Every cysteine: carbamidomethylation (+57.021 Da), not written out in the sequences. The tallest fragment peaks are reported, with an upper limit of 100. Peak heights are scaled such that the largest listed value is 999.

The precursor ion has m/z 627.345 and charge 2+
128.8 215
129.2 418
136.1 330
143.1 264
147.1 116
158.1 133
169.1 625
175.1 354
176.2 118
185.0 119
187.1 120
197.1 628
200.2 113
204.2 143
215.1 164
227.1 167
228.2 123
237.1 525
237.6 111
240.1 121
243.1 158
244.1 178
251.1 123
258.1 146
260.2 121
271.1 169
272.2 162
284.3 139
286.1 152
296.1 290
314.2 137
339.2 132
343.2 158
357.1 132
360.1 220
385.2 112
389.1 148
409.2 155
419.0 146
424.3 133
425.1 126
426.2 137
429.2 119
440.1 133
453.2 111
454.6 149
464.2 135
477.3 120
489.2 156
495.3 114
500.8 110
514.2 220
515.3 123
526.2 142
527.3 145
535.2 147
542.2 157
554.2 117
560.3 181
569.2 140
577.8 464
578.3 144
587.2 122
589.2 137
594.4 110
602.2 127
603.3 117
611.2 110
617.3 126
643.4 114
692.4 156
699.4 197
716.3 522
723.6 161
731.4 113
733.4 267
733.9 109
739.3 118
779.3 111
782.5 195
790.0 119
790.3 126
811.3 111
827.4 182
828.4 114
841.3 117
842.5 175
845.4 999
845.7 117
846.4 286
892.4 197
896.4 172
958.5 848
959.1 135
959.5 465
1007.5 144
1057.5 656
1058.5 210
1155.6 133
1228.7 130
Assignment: VPVIENIEQGR
Est. probability: 0.99
Mods: none
Elemental formula: C54H92N16O18
Theoretical neutral mass: 1252.6776 Da
Species: Trichodesmium erythraeum
Observed mass: 1252.675 Da
Stretches of unproven order: Q9-G10
Fragment matches: 175.1 [y1]; 360.1 [y3]; 489.2 [y4]; 602.2 [y5]; 716.3 [y6]; 845.4 [y7]; 958.5 [y8]; 1057.5 [y9]; 577.8 [y10 2+]; 197.1 [b2]; 296.1 [b3]; 409.2 [b4]; 215.1 [y2-NH3]; 343.2 [y3-NH3]; 827.4 [y7-H2O]; 169.1 [a2]; 828.4 [y7-H2O iso1]; 1058.5 [y9 iso1]

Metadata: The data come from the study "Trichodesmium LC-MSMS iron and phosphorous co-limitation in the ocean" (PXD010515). The sample was obtained from Trichodesmium erythraeum IMS101. Sample conditions: strain: IMS101. Enzyme: trypsin. The measurements were made on Orbitrap Fusion. Fragment tolerance: 0.5 m/z.